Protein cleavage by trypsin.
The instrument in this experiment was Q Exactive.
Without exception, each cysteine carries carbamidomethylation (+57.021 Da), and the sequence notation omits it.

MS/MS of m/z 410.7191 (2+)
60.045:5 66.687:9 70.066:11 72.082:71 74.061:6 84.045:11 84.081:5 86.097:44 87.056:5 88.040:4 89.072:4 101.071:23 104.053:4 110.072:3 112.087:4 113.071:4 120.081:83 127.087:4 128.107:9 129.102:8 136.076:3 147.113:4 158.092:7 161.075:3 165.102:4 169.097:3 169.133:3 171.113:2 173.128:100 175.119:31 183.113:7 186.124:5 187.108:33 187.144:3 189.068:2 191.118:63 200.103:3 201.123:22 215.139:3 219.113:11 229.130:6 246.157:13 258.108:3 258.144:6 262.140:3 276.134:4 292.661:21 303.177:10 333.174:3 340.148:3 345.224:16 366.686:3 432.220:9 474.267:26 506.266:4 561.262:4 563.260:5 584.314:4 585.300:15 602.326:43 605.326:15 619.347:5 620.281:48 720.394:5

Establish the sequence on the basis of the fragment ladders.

With m/z 410.7191 and charge 2+, the precursor has a neutral mass of 819.424 Da.

Stepping through the y ions from the C-terminus, beginning from water plus a proton (19.018):
y1 175.119: +156.101 = R
y2 246.157: +71.038 = A
y3 345.224: +99.067 = V
y4 474.267: +129.043 = E
y5 602.326: +128.059 = Q
What remains between the final y ion and the whole peptide (MH+)? 218.10 = a gap (could be A + F, in either order)

Combined: [218.10 Da]QEVAR. These steps give only the mass of each gap.

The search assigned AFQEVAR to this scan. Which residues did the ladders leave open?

Gap 218.10 -> AF (218.106)
Total: 819.424 Da calculated, 819.424 Da from the precursor.

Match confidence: 0.99
Peak identities:
175.119 → y(1)
246.157 → y(2)
345.224 → y(3)
474.267 → y(4)
602.326 → y(5)
219.113 → b(2)
158.092 → y(1)-NH3
229.130 → y(2)-NH3
584.314 → y(5)-H2O
585.300 → y(5)-NH3
292.661 → y(5)-H2O(2+)
366.686 → y(6)-NH3(2+)
191.118 → a(2)
171.113 → internal VA
258.108 → internal QE
276.134 → internal FQ
72.082 → imm(V)
84.045 → imm(E-H2O)
101.071 → imm(Q)
112.087 → imm(R-NH3)
120.081 → imm(F)